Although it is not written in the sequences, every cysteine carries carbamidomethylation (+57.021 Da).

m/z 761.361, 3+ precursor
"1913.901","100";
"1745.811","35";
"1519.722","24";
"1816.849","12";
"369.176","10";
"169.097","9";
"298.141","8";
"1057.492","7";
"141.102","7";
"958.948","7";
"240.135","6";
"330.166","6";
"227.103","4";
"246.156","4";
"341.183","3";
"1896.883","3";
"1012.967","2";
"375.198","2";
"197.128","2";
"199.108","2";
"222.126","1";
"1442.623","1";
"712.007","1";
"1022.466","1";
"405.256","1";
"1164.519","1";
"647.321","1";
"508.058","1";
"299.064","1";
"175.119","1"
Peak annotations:
175.12,y1
246.16,y2
375.20,y3
1519.72,y13
1745.81,y15
1816.85,y16
1913.90,y17
1057.49,y19(2+)
169.10,b2
240.14,b3
369.18,b4
1896.88,y17-NH3
1012.97,y18-H2O(2+)
222.13,b3-H2O
141.10,a2
341.18,a4
199.11,internal-EP-CO
227.10,internal-EP
298.14,internal-PAE
Rank 1: APAEPAPEPELFASDNRDEAR - 99%
Molecular formula: C97H148N28O36
Calculated mass: 2281.0611 Da
Backbone bonds with an ion: 9 of 20
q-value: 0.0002
Organism: Trichoplusia ni
Measured neutral mass: 2281.061 Da
Stretches of unproven order: A1-P2, P7-E8, P9-D18

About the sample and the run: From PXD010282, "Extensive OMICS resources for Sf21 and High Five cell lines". Organisms in this study: Spodoptera frugiperda and Trichoplusia ni. The sample: strain: High Five; material: cells; extract: tryptic peptides, high pH reversed-phase prefractionated; method: MaxQuant Andromeda peak list, HCD FTMS. The protease here was trypsin. Charge deconvolution was applied to those fragments whose charge was readable.